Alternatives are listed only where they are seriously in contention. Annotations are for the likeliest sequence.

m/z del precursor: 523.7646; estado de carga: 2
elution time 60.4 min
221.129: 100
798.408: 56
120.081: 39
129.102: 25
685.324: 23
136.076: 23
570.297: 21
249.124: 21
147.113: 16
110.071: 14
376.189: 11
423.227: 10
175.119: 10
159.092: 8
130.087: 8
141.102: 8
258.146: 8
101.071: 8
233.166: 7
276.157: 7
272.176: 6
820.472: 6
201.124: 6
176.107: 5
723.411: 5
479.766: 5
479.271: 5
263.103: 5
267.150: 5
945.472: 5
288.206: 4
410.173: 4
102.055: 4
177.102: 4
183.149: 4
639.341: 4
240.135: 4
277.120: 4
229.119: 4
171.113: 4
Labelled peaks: 147.113 y1; 276.157 y2; 423.227 y3; 570.297 y4; 685.324 y5; 798.408 y6; 945.472 y7; 249.124 b2; 129.102 y1-H2O; 130.087 y1-NH3; 258.146 y2-H2O; 221.129 a2; 201.124 int(LD-CO); 229.119 int(LD); 263.103 int(DF); 277.120 int(FE); 376.189 int(FLD); 410.173 int(DFF); 102.055 imm E; 120.081 imm F
First choice: TFLDFFEK, very strong, 99%
Formula: C52H71N9O14; Calculated mass: 1045.5120 Da; Error: +2.5 ppm; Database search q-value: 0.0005; Measured neutral mass: 1045.515 Da

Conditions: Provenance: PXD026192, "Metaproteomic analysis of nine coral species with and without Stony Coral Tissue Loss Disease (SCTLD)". Conditions of this sample: organism: Pseudodiploria clivosa; material: coral nubbin (tissue with skeleton). Enzyme used for proteolysis: trypsin. MS used: Orbitrap Fusion Lumos.